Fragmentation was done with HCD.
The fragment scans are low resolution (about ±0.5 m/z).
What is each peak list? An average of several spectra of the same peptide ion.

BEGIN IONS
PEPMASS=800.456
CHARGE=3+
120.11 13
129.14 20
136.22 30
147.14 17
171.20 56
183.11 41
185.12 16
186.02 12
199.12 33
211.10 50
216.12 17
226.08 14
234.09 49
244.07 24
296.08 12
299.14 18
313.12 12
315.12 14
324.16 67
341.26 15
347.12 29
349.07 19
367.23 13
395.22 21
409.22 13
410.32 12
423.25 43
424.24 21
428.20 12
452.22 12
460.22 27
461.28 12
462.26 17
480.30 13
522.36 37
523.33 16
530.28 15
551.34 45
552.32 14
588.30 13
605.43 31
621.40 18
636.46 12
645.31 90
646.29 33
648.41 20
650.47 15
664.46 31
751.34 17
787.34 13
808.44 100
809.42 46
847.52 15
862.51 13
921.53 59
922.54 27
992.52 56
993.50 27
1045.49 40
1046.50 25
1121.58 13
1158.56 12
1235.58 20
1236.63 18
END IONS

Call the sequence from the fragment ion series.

With m/z 800.456 and charge 3+, the precursor has a neutral mass of 2398.346 Da.

Reading from the C-terminal end, the y series starts at water plus a proton (19.018):
y1 147.14: +128.12 = K/Q
y2 234.09: +86.95 = S
y3 347.12: +113.03 = L/I
y4 460.22: +113.10 = L/I
y5 588.30: +128.08 = K/Q
y6 645.31: +57.01 = G
y7 808.44: +163.13 = Y
y8 921.53: +113.09 = L/I
y9 992.52: +70.99 = A
y10 1121.58: +129.06 = E
y11 1235.58: +114.00 = N
The last y ion falls 1163.77 short of MH+, which corresponds to a gap of unknown composition

b ions: N-terminus first, starting mass one proton (1.007):
b2 199.12: +198.11 = possibly P + T, or V + V
b3 296.08: +96.96 = P
b4 409.22: +113.14 = L/I
b5 522.36: +113.14 = L/I
b6 621.40: +99.04 = V
b? 862.51: +241.11 = possibly K/Q + L/I

Given the precursor mass, the b ion at 862.51 and the y ion at 1235.58 break bonds that are 302.27 apart: a gap of unknown composition

What the steps support is <gap 198.11>PLLV<gap 241.11><gap 302.27>NEALYG(K/Q)LLS(K/Q); they leave the rest open. Each L may be isoleucine.

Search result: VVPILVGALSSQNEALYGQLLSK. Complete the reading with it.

VV weighs 198.137, for the gap of 198.11.
GAL weighs 241.143, for the gap of 241.11.
SSQ weighs 302.123, for the gap of 302.27.
Whole peptide: calculated 2398.347 Da, measured 2398.346.

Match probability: 99%
Fragment ions: 147.14 y1 +K, 234.09 y2 +S, 347.12 y3 +L, 460.22 y4 +L, 588.30 y5 +Q, 645.31 y6 +G, 808.44 y7 +Y, 921.53 y8 +L, 992.52 y9 +A, 1121.58 y10 +E, 1235.58 y11 +N, 199.12 b2 +VV, 296.08 b3 +P, 409.22 b4 +I, 522.36 b5 +L, 621.40 b6 +V, 862.51 b9 +GAL, 129.14 y1-H2O, 216.12 y2-H2O, 171.20 a2, 523.33 b5+i, 646.29 y6+i, 809.42 y7+i, 922.54 y8+i, 993.50 y9+i, 1236.63 y11+i